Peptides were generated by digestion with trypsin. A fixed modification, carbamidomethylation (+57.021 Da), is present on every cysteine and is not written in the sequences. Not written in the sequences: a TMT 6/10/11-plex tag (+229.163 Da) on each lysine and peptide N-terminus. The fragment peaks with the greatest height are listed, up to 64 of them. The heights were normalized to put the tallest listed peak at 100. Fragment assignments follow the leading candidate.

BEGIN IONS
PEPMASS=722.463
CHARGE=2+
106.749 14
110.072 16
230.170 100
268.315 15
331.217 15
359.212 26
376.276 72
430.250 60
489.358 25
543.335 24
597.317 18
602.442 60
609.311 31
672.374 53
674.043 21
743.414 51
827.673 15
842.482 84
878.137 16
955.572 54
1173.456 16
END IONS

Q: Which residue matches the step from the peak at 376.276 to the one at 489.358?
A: A residue mass of 113.084, that of leucine or isoleucine (L/I), matches the observed gap of 113.082.

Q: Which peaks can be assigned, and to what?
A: 230.170 whole tag, 842.482 b6, 376.276 y1, 430.250 b2, 602.442 y3, 955.572 b7, 672.374 b4, 743.414 b5, 359.212 b1, 489.358 y2, 543.335 b3, 331.217 a1

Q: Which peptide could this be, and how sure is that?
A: {"EALEAVLIK": "99%"}

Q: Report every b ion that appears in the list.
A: b1, b2, b3, b4, b5, b6 and b7.

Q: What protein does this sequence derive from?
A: Phosphorylase b kinase regulatory subunit alpha, skeletal muscle isoform (PHKA1, P46020), residues 353 to 361.